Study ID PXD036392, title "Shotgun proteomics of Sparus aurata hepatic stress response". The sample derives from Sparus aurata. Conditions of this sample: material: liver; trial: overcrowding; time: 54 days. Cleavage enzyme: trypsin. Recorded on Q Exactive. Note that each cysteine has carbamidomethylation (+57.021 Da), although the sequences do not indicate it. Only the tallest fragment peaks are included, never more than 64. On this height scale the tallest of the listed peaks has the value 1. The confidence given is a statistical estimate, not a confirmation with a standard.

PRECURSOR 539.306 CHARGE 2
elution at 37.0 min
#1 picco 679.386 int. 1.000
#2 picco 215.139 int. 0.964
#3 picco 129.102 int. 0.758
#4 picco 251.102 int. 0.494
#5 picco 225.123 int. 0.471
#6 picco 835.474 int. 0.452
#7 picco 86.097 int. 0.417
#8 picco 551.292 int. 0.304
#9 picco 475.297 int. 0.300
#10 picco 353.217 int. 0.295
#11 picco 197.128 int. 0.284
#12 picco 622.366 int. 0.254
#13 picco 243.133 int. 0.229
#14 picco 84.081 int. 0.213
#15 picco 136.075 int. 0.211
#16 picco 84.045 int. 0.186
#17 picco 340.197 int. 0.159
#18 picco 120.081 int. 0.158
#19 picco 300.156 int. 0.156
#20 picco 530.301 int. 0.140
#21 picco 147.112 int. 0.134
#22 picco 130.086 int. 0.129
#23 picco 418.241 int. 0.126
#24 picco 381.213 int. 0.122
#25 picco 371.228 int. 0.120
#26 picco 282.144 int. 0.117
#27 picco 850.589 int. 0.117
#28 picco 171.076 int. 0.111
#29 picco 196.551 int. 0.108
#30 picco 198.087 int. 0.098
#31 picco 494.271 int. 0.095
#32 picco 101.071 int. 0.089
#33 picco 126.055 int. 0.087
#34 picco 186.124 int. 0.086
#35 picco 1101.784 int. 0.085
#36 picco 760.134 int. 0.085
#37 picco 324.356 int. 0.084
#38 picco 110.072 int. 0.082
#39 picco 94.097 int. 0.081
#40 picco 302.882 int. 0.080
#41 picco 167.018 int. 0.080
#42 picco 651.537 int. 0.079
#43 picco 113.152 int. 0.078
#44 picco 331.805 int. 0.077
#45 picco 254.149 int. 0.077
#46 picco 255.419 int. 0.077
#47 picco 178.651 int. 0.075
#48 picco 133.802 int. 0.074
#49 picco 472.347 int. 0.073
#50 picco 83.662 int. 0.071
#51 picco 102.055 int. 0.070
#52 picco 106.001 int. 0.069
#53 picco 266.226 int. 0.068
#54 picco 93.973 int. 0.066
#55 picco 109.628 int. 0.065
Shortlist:
1) ELGVGFATRK, probability 0.99
Molecular formula: C48H80N14O14
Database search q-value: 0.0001
Measured neutral mass: 1076.597 Da
Assigned peaks:
- 84.05: Imm-E-H2O
- 84.08: Imm-K-NH3
- 86.10: Imm-L/I
- 102.06: a1
- 120.08: Imm-F
- 129.10: y1-H2O
- 130.09: y1-NH3
- 147.11: y1
- 215.14: a2
- 225.12: b2-H2O
- 243.13: b2
- 282.14: b3-H2O
- 300.16: b3
- 340.20: y6++
- 381.21: b4-H2O
- 418.24: y8++
- 475.30: y4
- 530.30: parent-H2O++
- 622.37: y5
- 679.39: y6
- 835.47: y8